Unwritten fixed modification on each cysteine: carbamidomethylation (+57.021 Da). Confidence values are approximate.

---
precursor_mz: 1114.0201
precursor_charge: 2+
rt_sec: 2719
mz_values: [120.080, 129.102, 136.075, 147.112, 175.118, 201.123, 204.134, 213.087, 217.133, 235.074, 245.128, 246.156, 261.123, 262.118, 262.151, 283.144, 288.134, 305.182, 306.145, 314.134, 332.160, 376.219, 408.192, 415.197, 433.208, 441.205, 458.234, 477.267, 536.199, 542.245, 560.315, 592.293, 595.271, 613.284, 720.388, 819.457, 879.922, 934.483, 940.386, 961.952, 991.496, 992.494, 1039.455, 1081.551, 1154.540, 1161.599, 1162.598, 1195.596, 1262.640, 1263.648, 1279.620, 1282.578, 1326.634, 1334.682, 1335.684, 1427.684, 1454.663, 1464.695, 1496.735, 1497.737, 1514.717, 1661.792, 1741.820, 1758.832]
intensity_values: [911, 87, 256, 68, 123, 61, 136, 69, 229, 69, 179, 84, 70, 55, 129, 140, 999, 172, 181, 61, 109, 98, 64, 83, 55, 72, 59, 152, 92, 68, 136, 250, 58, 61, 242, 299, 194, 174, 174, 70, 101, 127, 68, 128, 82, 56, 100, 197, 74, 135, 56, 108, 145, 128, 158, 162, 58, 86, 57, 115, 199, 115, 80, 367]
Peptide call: GTFYPFSTMNFDVKDTATGK (99%)
Modifications: none; Elemental formula: C101H147N23O32S; Error: -2.1 ppm; Explained intensity: 67%; Bond coverage: 17 of 19
Peaks accounted for: b3-H2O (288.13) | imm F (120.08) | y16 (1758.83) | y8 (819.46) | imm Y (136.08) | y6 (592.29) | y7 (720.39) | internal-PF-CO (217.13) | y14 (1514.72) | y11 (1195.60) | y16++ (879.92) | b3 (306.15) | internal-PF (245.13) | y9 (934.48) | y3 (305.18) | y13 (1427.68) | y5 (477.27) | y12 (1326.63) | y2 (204.13) | y10 (1081.55) | y15 (1661.79) | internal-PFS (332.16) | y4 (376.22) | y1-H2O (129.10) | y16-NH3 (1741.82) | internal-YP (261.12) | y1 (147.11) | internal-FYP (408.19) | internal-PFST (433.21) | internal-NF (262.12)

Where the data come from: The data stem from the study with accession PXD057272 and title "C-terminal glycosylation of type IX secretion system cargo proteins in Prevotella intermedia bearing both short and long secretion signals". The sample was prepared from Prevotella intermedia ATCC 25611 = DSM 20706. Sample conditions: strain: ATCC 25611; medium: brain-heart infusion and tryptic soy broth with hemin, vitamin K and cysteine; time: 24 h growth. Proteins were proteolysed with trypsin. Instrument for these spectra: Orbitrap Fusion Lumos.